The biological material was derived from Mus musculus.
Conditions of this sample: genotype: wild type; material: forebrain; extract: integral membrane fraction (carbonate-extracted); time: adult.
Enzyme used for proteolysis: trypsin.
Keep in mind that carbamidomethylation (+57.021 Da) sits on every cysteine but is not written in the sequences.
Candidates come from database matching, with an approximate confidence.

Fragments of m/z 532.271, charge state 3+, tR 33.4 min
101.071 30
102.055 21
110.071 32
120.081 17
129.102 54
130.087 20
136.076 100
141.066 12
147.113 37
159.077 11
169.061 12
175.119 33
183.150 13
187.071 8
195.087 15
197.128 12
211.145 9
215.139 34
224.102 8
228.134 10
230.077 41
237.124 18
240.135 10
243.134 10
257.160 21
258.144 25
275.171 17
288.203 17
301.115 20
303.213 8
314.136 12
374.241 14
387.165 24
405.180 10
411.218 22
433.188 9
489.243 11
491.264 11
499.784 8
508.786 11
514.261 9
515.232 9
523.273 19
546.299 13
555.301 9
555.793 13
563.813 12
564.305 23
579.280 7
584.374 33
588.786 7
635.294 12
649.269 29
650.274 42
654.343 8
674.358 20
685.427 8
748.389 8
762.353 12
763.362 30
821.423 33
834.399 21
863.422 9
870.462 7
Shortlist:
- EGTYQGHHTPIVQK (prob. 0.99)
Modified residues: none; Monoisotopic mass: 1593.7900 Da; Cleavages seen: 9 of 13; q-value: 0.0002; Order not shown by the fragments: E1-G2, Y4-Q5, G6-H7, P10-I11
Peak identities: y1+ = 147.113; y2+ = 275.171; y3+ = 374.241; y5+ = 584.374; y6+ = 685.427; y9++ = 508.786; y11++ = 654.343; b2+ = 187.071; b7++ = 387.165; y1-H2O+ = 129.102; y1-NH3+ = 130.087; y2-H2O+ = 257.160; y2-NH3+ = 258.144; y9-H2O++ = 499.784; y10-H2O++ = 563.813; y10-NH3++ = 564.305; b2-H2O+ = 169.061; a1+ = 102.055; a2+ = 159.077; immonium Q = 101.071; immonium H = 110.071; immonium Y = 136.076
Likely co-fragmented peptide: DNALCENAR (2+, m/z 531.74): y1+ = 175.119; b2+ = 230.077; b3+ = 301.115; y4+ = 489.243; y5+ = 649.269; y6+ = 762.353